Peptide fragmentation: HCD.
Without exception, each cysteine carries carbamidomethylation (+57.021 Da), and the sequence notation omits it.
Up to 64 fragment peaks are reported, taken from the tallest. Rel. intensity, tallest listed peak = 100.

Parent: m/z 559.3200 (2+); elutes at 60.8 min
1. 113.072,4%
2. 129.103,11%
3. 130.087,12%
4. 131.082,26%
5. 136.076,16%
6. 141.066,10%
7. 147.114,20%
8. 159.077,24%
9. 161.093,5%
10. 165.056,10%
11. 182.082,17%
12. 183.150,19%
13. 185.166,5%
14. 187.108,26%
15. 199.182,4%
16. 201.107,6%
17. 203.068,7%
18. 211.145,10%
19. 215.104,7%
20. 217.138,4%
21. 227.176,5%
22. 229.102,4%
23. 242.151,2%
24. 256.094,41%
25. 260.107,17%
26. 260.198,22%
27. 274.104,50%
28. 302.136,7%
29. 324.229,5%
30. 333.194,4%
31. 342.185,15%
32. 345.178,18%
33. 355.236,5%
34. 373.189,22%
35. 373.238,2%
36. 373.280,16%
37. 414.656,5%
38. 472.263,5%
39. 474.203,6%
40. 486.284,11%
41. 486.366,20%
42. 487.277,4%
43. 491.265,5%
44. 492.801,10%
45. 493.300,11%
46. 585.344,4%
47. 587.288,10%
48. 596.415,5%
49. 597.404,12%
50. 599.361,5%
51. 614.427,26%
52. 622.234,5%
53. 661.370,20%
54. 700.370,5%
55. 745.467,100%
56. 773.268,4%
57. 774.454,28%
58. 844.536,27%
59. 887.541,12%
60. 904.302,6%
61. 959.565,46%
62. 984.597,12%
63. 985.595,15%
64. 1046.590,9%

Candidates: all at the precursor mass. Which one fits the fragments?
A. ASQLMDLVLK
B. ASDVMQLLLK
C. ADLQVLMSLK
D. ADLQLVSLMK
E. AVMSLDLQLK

The answer is B, ASDVMQLLLK.

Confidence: very strong
Ions assigned:
ion	m/z
y1	147.11
y2	260.20
y3	373.28
y4	486.37
y5	614.43
y6	745.47
y6++	373.24
y7	844.54
y8	959.57
y9	1046.59
b2	159.08
b3	274.10
y1-H2O	129.10
y1-NH3	130.09
y5-NH3	597.40
b2-H2O	141.07
b3-H2O	256.09
a2	131.08
DV-CO internal	187.11
LL-CO internal	199.18
SD internal	203.07
DV internal	215.10
LL internal	227.18
QL internal	242.15
MQ internal	260.11
SDV internal	302.14
QLL internal	355.24
MQL internal	373.19
VMQL internal	472.26
DVMQ internal	474.20